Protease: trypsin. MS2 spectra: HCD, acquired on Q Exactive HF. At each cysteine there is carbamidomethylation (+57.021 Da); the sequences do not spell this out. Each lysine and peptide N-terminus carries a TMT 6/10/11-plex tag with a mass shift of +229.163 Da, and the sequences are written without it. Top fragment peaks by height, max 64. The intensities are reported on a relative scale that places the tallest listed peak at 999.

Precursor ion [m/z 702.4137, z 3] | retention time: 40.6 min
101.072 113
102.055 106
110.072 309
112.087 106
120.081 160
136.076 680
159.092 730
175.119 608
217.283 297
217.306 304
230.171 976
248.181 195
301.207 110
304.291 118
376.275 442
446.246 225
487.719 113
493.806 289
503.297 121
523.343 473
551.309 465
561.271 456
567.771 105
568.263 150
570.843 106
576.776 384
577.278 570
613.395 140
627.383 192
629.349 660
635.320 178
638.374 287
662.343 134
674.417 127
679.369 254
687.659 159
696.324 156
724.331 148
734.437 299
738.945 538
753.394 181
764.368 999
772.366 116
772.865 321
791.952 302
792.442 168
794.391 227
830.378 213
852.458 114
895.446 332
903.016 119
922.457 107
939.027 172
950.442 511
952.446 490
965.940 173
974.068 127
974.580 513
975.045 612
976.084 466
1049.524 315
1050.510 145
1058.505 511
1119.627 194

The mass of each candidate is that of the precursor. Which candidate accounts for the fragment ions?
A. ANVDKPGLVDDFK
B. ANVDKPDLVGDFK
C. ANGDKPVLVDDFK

ANVDKPGLVDDFK, option A. b and y ions matched to peaks: 15 for A, 11 for B and 11 for C.

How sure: near certain, 99%
Peaks accounted for:
* 120.081 = immonium F
* 230.171 = tag ion
* 301.207 = b1
* 376.275 = y1
* 493.806 = b5^2+
* 523.343 = y2
* 551.309 = y8-H2O^2+
* 570.843 = b7^2+
* 627.383 = b8^2+
* 629.349 = b4
* 638.374 = y3
* 734.437 = b10^2+
* 738.945 = y9^2+
* 753.394 = y4
* 791.952 = b11^2+
* 852.458 = y5
* 903.016 = y12^2+
* 1119.627 = y8